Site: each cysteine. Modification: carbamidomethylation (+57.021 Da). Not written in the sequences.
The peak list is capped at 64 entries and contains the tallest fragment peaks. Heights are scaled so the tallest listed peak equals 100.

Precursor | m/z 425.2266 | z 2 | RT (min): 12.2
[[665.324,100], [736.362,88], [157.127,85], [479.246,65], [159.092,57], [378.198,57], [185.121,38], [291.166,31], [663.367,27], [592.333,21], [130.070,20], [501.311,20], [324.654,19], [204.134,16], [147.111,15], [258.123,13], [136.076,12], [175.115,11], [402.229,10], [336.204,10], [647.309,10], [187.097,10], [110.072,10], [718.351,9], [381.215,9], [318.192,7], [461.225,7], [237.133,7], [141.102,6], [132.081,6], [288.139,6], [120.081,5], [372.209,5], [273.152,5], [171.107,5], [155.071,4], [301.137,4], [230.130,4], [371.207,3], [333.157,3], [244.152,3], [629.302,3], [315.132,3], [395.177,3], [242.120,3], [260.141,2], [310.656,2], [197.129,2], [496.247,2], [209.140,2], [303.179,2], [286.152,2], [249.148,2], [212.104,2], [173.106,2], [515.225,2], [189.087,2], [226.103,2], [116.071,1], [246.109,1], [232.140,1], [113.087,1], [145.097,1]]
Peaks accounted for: 147.111: y1+ +K, 204.134: y2+ +G, 291.166: y3+ +S, 378.198: y4+ +S, 479.246: y5+ +T, 665.324: y6+ +W, 736.362: y7+ +A, 371.207: b3+ +IAW, 647.309: y6-H2O+, 324.654: y6-NH3++, 718.351: y7-H2O+, 189.087: int. TS, 230.130: int. AW-CO, 258.123: int. AW, 159.092: W immonium
Peptide call: IAWTSSGK [confident, 99%]
Modifications: none; Calculated mass: 848.4392 Da; Share of listed intensity explained: 55%; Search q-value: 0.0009; Protein match: Apolipoprotein B-100 (APOB, P04114); Protein's organism: Homo sapiens; Order not fixed by the main ion series: none

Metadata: Source organism: Homo sapiens. Sample conditions: material: amniotic fluid. enzyme=trypsin. The instrument used was Orbitrap Exploris 480.